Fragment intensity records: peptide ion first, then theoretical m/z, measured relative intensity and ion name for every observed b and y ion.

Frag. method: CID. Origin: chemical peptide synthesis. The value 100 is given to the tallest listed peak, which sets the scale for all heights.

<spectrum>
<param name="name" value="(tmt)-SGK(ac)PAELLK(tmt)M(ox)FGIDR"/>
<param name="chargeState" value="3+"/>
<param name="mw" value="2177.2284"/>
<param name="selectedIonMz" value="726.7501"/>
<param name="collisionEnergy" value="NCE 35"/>
<mz>230.629 272.668 290.146 317.202 321.195 356.713 374.224 421.234 460.251 477.777 544.329 556.310 607.320 612.852 669.394 712.419 712.948 754.355 786.465 817.961 841.462 859.999 888.510 903.013 931.524 945.052 954.546 1002.566 1067.630 1111.613 1571.923</mz>
<y>6 2 1 3 1 2 2 3 5 1 30 2 7 6 22 2 38 13 25 20 20 4 7 2 11 8 7 100 4 2 1</y>
<label>"y_4 2+" "b_3 2+" "y_2" "b_1" "b_4 2+" "b_5 2+" "b_2" "b_6 2+" "y_4" "b_7 2+" "b_3" "y_7 2+" "y_5" "y_8 2+" "y_9 2+" "b_5" "b_9 2+" "y_6" "b_10 2+" "y_12 2+" "b_6" "b_11 2+" "b_12 2+" "y_13 2+" "y_14 2+" "b_13 2+" "b_7" "b_14 2+" "b_8" "y_7" "b_10"</label>
</spectrum>

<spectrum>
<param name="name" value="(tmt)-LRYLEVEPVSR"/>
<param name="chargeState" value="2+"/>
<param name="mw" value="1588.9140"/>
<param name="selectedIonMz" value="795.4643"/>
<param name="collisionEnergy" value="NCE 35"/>
<mz>262.151 343.254 452.776 458.272 499.355 502.311 566.832 587.315 615.358 624.341 662.419 664.892 686.383 708.408 775.503 815.426 904.545 928.510 1003.614 1091.573 1132.656 1229.709 1247.674 1328.778 1415.810</mz>
<y>2 5 7 88 8 3 16 5 18 4 4 11 42 15 6 5 44 9 12 25 100 1 1 8 16</y>
<label>"y_2" "b_1" "b_5 2+" "y_4" "b_2" "b_6 2+" "b_7 2+" "y_5" "b_8 2+" "y_10 2+" "b_3" "b_9 2+" "y_6" "b_10 2+" "b_4" "y_7" "b_5" "y_8" "b_6" "y_9" "b_7" "b_8" "y_10" "b_9" "b_10"</label>
</spectrum>

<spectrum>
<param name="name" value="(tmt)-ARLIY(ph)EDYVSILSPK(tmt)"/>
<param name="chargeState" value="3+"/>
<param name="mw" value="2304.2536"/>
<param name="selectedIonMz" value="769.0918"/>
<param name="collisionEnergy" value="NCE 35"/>
<mz>376.276 457.308 473.328 560.361 570.393 585.792 667.323 673.445 683.477 716.857 760.373 786.529 816.915 868.441 873.561 916.974 972.629 1135.692 1170.576 1333.639 1379.762 1432.708</mz>
<y>15 1 67 54 1 11 18 43 3 28 6 5 15 1 100 41 2 2 1 1 1 3</y>
<label>"y_1" "b_2" "y_2" "y_3" "b_3" "b_7 2+" "b_8 2+" "y_4" "b_4" "b_9 2+" "b_10 2+" "y_5" "b_11 2+" "y_12 2+" "y_6" "b_13 2+" "y_7" "y_8" "b_7" "b_8" "y_10" "b_9"</label>
</spectrum>